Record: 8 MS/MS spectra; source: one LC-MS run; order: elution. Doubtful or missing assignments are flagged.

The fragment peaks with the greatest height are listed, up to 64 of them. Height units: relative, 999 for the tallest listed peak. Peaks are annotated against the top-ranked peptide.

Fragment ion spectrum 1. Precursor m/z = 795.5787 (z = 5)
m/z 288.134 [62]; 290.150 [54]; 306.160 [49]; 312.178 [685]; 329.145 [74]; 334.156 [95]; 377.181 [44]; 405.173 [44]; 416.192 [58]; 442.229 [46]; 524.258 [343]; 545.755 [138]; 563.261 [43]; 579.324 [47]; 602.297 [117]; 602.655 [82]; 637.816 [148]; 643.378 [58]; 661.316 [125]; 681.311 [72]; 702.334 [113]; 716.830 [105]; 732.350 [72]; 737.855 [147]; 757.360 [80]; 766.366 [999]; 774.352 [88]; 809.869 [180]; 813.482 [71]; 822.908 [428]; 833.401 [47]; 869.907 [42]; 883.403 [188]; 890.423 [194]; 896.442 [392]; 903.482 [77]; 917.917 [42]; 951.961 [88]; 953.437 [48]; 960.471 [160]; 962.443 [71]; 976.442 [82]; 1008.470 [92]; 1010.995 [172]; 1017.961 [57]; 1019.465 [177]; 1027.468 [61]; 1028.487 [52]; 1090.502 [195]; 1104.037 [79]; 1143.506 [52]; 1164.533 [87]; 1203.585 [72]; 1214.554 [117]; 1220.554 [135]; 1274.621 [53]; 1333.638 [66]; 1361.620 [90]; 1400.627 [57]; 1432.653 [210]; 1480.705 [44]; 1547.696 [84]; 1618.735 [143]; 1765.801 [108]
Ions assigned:
312.178  y2 +HR
524.258  y4 +PD
661.316  y5 +H
732.350  y6 +A
833.401  y7 +T
890.423  y8 +G
1019.465  y9 +E
1090.502  y10 +A
545.755  y10^2+
1203.585  y11 +L
602.297  y11^2+
1274.621  y12 +A
637.816  y12^2+
702.334  y13^2+ +E
737.855  y14^2+ +A
766.366  y15^2+ +G
822.908  y16^2+ +I
896.442  y17^2+ +F
960.471  y18^2+ +Q
1010.995  y19^2+ +T
1104.037  y20^2+ +W
290.150  b3 +AFA
405.173  b4 +D
1361.620  b13
681.311  b13^2+
1432.653  b14 +A
716.830  b14^2+
1618.735  b15 +W
809.869  b15^2+
1765.801  b16 +F
883.403  b16^2+
976.442  b17^2+ +W
1164.533  b20^2+ +TQF
757.360  y15-H2O^2+
951.961  y18-NH3^2+
1017.961  b18-H2O^2+
377.181  a4
288.134  internal WT
306.160  internal WF-CO
329.145  internal GAEA
334.156  internal WF
416.192  internal WTQ
563.261  internal FWTQ
Best candidate: AFADGPGLTRDEMAWFWTQFIGAEALAEGTAHPDHR selected as M+2 (confidence 0.99)

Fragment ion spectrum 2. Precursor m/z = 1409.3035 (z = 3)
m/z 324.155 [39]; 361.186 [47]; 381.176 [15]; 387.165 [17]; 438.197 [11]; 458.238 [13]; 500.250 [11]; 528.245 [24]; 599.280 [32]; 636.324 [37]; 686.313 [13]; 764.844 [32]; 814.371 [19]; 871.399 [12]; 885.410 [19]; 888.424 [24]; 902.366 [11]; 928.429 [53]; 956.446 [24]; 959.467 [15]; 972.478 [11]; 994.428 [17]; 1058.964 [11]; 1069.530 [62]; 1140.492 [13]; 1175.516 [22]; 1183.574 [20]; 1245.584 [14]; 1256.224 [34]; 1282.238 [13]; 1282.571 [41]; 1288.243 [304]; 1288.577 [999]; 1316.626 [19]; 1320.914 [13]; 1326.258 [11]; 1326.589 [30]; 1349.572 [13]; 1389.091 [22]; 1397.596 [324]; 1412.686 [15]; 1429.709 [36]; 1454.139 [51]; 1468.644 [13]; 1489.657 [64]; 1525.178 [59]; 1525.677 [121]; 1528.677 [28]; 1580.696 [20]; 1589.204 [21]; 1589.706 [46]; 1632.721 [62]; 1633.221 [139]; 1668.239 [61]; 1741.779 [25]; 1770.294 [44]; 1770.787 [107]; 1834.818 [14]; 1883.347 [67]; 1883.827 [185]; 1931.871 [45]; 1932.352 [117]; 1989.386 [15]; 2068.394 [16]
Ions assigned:
636.324  y5
928.429  y7 +YE
1528.677  y12
764.844  y12^2+
902.366  y14^2+ +C(+57.02)D
994.428  y16^2+ +AL
1175.516  y19^2+ +AYQ
1397.596  y23^2+
1454.139  y24^2+ +I
1489.657  y25^2+ +A
1525.178  y26^2+ +A
1589.204  y27^2+ +Q
1632.721  y28^2+ +S
1668.239  y29^2+ +A
1741.779  y30^2+ +F
1770.294  y31^2+ +G
1834.818  y32^2+ +E
1883.347  y33^2+ +P
1931.871  y34^2+ +P
1288.243  y34^3+
1326.258  y35^3+ +N
361.186  b3 +VFN
458.238  b4 +P
888.424  b8
959.467  b9 +A
1245.584  b12 +SQA
1316.626  b13 +A
1429.709  b14 +I
1989.386  b35^2+
1389.091  y23-NH3^2+
1580.696  y27-NH3^2+
871.399  b8-NH3
1412.686  b14-NH3
324.155  internal PPE
381.176  internal PPEG
438.197  internal NPPE
528.245  internal PPEGF
599.280  internal PPEGFA
1288.577  y34^3+ M+1
1326.589  y35^3+ M+1
1525.677  y26^2+ M+1
1589.706  y27^2+ M+1
1633.221  y28^2+ M+1
1770.787  y31^2+ M+1
Best candidate: VFNPPEGFASQAAIPSMEAYQALC(+57.02)DEAERDYEGFWAR selected as M+3 (confidence 0.99)

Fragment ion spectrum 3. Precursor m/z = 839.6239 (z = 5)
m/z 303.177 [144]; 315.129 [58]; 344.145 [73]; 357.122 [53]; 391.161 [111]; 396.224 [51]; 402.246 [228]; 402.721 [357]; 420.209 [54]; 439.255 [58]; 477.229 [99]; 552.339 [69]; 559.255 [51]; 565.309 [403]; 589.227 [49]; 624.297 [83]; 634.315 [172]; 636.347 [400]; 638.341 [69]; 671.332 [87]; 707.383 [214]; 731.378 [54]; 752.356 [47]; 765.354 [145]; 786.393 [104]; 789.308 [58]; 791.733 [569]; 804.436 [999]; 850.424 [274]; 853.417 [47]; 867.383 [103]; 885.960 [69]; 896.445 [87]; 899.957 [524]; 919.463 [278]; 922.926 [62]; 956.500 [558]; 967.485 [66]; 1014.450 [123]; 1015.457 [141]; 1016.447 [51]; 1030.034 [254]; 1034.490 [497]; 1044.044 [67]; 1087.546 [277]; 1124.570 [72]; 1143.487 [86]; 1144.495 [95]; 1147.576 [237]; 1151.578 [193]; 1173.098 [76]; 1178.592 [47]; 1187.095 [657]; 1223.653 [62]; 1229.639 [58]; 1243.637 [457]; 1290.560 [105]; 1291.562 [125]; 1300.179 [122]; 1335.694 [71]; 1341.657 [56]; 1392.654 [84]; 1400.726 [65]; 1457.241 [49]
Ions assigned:
303.177  y2 +QR
402.246  y3 +V
565.309  y4 +Y
636.347  y5 +A
707.383  y6 +A
804.436  y7 +P
402.721  y7^2+
919.463  y8 +D
1034.490  y9 +D
1147.576  y10 +L
1392.654  y13 +GGM
853.417  y16^2+ +LAE
896.445  b8
967.485  b9 +A
786.393  b14^2+
850.424  b15^2+ +Q
899.957  b16^2+ +V
956.500  b17^2+ +L
1030.034  b18^2+ +F
1087.546  b19^2+ +D
1151.578  b20^2+ +Q
1187.095  b21^2+ +A
791.733  b21^3+
1243.637  b22^2+ +L
1300.179  b23^2+ +L
1335.694  b24^2+ +A
1457.241  b27^2+ +EGG
1178.592  b21-NH3^2+
315.129  internal DQA
344.145  internal LDD
391.161  internal FDQ
Best candidate: LRDLPEGDAFSDRVQVLFDQALLAEGGMLDDPAAYVQR selected as M+3 (confidence 0.99)

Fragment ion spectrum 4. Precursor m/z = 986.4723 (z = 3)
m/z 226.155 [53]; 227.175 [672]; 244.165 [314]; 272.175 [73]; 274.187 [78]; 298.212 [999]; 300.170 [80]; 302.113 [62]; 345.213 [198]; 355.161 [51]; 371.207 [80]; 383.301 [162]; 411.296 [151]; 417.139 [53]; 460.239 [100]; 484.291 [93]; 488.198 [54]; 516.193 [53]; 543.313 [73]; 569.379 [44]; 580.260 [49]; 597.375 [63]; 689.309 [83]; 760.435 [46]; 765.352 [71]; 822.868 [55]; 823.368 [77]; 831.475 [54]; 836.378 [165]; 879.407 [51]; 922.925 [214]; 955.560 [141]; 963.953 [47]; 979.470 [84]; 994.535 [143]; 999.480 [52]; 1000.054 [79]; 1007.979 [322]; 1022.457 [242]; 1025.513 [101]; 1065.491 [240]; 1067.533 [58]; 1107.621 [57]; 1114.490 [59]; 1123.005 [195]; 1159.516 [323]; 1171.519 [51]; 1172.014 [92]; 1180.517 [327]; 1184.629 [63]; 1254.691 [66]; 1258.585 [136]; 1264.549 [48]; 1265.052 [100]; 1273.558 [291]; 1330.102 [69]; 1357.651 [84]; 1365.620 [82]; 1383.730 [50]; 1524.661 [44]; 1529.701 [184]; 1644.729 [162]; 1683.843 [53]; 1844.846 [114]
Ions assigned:
244.165  y2 +PK
345.213  y3 +T
460.239  y4 +D
689.309  y6 +ND
836.378  y7 +F
1022.457  y8 +W
1159.516  y9 +H
580.260  y9^2+
1258.585  y10 +V
1357.651  y11 +V
1529.701  y13 +GD
765.352  y13^2+
1644.729  y14 +D
822.868  y14^2+
879.407  y15^2+ +I
1844.846  y16 +S
922.925  y16^2+
979.470  y17^2+ +I
1007.979  y18^2+ +G
1065.491  y19^2+ +N(+0.98)
1123.005  y20^2+ +D
1180.517  y21^2+ +D
1273.558  y22^2+ +W
1330.102  y23^2+ +L
1365.620  y24^2+ +A
227.175  b2 +LI
298.212  b3 +A
411.296  b4 +L
597.375  b5 +W
999.480  b9
226.155  y2-H2O
1114.490  y20-NH3^2+
1171.519  y21-H2O^2+
1172.014  y21-NH3^2+
1264.549  y22-H2O^2+
1265.052  y22-NH3^2+
383.301  a4
569.379  a5
272.175  internal LW-CO
300.170  internal LW
302.113  internal WD
371.207  internal ALW
417.139  internal WDD
484.291  internal IALW
823.368  y14^2+ M+1
Best candidate: LIALWDDN(+0.98)GISIDGDVVHWFNDDTPK selected as M+1 (confidence 0.90)

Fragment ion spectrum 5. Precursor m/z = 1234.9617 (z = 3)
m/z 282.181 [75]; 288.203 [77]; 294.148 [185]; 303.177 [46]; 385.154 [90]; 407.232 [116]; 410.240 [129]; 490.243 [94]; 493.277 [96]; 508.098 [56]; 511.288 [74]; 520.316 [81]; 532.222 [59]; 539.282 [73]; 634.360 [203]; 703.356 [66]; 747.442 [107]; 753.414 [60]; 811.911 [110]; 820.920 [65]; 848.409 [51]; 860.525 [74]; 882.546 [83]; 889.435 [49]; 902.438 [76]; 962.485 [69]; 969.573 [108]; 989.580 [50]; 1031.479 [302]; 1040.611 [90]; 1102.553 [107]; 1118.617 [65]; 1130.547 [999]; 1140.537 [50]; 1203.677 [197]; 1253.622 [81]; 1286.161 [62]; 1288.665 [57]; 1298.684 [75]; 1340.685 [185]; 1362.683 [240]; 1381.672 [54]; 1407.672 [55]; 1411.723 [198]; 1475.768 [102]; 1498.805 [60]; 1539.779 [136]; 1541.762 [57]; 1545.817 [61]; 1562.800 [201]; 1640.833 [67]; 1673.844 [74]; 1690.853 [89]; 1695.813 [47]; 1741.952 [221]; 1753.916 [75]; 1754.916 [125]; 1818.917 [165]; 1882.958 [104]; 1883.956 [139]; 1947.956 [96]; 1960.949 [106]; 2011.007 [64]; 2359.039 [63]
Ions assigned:
288.203  y2 +LR
882.546  y8
969.573  y9 +S
1040.611  y10 +A
1203.677  y11 +Y
1545.817  y14 +DNI
1741.952  y16 +PV
1140.537  b10
1253.622  b11 +I
1381.672  b12 +Q
1960.949  b17
Best candidate: VLTM(+15.99)DLHADQIQGFFDIPVDNIYASPVLLGDLR selected as M+1 (confidence 0.45); VLTM(+15.99)DLHADQIQGFFDIPVDN(+0.98)IYASPVLLGDLR (confidence 0.25); VLTM(+15.99)DLHADQIQ(+0.98)GFFDIPVDNIYASPVLLGDLR (confidence 0.10)

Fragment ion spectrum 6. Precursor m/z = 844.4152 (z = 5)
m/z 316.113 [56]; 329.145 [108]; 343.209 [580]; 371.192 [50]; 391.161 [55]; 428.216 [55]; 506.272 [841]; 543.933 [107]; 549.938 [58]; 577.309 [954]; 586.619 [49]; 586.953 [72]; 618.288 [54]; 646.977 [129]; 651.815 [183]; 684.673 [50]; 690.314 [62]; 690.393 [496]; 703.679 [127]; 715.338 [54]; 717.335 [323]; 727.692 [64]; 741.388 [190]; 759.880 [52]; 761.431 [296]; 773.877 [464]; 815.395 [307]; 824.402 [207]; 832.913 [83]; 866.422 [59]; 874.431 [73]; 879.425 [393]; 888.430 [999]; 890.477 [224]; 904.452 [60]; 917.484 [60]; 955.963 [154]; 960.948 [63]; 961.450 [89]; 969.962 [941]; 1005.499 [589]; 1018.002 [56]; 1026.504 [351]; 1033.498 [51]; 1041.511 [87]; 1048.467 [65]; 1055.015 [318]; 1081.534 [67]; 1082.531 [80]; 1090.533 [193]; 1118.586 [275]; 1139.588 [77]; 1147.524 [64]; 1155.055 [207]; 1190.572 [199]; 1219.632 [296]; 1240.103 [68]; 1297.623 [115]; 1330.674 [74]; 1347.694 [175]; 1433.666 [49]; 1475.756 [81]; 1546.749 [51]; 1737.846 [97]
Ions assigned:
343.209  y3 +APR
506.272  y4 +Y
577.309  y5 +A
690.393  y6 +L
761.431  y7 +A
890.477  y8 +E
1005.499  y9 +D
1118.586  y10 +L
1219.632  y11 +T
1347.694  y12 +Q
1475.756  y13 +Q
1737.846  y15 +DF
741.388  b6
904.452  b7 +Y
1041.511  b8 +H
651.815  b10^2+ +NF
1433.666  b11 +M
717.335  b11^2+
1546.749  b12 +L
773.877  b12^2+
824.402  b13^2+ +T
549.938  b13^3+
888.430  b14^2+ +Q
969.962  b15^2+ +Y
646.977  b15^3+
1026.504  b16^2+ +L
684.673  b16^3+
1055.015  b17^2+ +G
703.679  b17^3+
1090.533  b18^2+ +A
1155.055  b19^2+ +E
1190.572  b20^2+ +A
1240.103  b21^2+ +V
1297.623  b22^2+ +D
1033.498  b26^3+
1330.674  y12-NH3
815.395  b13-H2O^2+
879.425  b14-H2O^2+
960.948  b15-H2O^2+
961.450  b15-NH3^2+
1081.534  b18-H2O^2+
316.113  internal DEA
329.145  internal GAEA
371.192  internal LGAE
391.161  internal DFQ
Best candidate: LRENLDYHNFMLTQYLGAEAVDFQQTLDEALAYAPR selected as M+2 (confidence 0.99)

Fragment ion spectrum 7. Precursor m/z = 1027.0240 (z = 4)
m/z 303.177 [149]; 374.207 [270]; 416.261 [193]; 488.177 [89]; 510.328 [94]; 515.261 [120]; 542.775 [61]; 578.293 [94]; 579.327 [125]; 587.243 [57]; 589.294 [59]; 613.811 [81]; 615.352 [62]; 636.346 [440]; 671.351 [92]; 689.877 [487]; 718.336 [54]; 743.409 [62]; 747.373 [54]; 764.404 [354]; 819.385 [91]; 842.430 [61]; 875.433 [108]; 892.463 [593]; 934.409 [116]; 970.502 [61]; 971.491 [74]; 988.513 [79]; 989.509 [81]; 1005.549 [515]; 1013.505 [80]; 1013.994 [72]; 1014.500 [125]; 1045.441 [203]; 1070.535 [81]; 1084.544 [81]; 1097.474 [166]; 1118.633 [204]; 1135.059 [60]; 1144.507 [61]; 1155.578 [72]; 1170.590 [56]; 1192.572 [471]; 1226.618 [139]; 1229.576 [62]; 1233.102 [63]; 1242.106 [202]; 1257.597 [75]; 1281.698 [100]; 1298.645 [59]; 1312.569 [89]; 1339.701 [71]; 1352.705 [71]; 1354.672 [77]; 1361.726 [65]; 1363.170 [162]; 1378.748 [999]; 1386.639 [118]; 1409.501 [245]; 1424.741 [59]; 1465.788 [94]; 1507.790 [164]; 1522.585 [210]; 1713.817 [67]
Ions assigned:
303.177  y2 +QR
416.261  y3 +L
579.327  y4 +Y
636.346  y5 +G
764.404  y6 +Q
892.463  y7 +Q
1005.549  y8 +I
1118.633  y9 +L
1281.698  y10 +Y
1378.748  y11 +P
689.877  y11^2+
1507.790  y12 +E
515.261  b6
671.351  b8 +GV
1013.505  b11 +DNL
1084.544  b12 +A
1155.578  b13 +A
1226.618  b14 +A
1339.701  b15 +I
1013.994  b21^2+
1070.535  b22^2+ +I
1135.059  b23^2+ +E
1192.572  b24^2+ +D
1242.106  b25^2+ +V
1298.645  b26^2+ +L
1363.170  b27^2+ +E
747.373  y6-NH3
875.433  y7-NH3
988.513  y8-NH3
1361.726  y11-NH3
1233.102  b25-H2O^2+
374.207  internal PYL
615.352  internal PYLIQ
743.409  internal PYLIQQ
989.509  y8-NH3 M+1
1014.500  b21^2+ M+1
Best candidate: FGGGPVGVDNLAAAIGEERDTIEDVLEPYLIQQGYLQR selected as M+2 (confidence 0.99)

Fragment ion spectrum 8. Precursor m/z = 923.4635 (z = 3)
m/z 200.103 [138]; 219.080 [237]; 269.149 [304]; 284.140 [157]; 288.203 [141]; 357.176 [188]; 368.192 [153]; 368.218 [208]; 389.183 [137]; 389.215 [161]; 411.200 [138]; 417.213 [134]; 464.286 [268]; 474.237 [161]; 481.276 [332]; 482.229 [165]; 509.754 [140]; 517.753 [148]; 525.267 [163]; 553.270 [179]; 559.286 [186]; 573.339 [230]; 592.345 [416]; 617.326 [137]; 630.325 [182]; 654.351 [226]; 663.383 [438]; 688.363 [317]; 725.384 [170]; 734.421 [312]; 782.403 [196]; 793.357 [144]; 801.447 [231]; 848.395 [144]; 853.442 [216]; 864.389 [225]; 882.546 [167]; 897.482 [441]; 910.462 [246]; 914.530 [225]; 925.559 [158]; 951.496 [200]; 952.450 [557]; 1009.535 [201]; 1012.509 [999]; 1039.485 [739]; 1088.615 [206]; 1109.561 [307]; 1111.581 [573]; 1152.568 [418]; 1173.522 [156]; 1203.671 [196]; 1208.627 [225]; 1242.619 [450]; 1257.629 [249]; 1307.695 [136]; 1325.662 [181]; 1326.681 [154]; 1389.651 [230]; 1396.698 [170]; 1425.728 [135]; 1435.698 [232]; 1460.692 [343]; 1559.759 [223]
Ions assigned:
464.286  y4
592.345  y6 +GA
663.383  y7 +A
734.421  y8 +A
897.482  y9 +Y
1012.509  y10 +D
1111.581  y11 +V
1242.619  y12 +M
1389.651  y13 +M(+15.99)
1460.692  y14 +A
1559.759  y15 +V
200.103  b3 +GAA
368.192  b5 +PA
481.276  b6 +L
782.403  b9 +SDV
853.442  b10 +A
1109.561  b13 +AGQ
1208.627  b14 +V
1307.695  b15 +V
1325.662  y13-CH4SO
1396.698  y14-CH4SO
219.080  internal AM(+15.99)
357.176  internal DVAA
417.213  internal VVAM(+15.99)
Best candidate: GAAPALSDVAAGQVVAM(+15.99)MVDYAAGAGFIK selected as M+1 (confidence 0.95)

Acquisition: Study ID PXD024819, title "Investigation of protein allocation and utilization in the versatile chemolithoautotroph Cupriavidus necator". Taxon: Cupriavidus necator H16. Recorded for this sample: strain: H16 (DSM 428); genome: GCA_000009285.2; material: whole cells; setting: chemostat steady state; medium: minimal medium, ammonium limitation (fructose carbon source); dilution rate: 0.20 per hour. Digestion: trypsin. The instrument was Q Exactive HF, and the fragmentation method was HCD.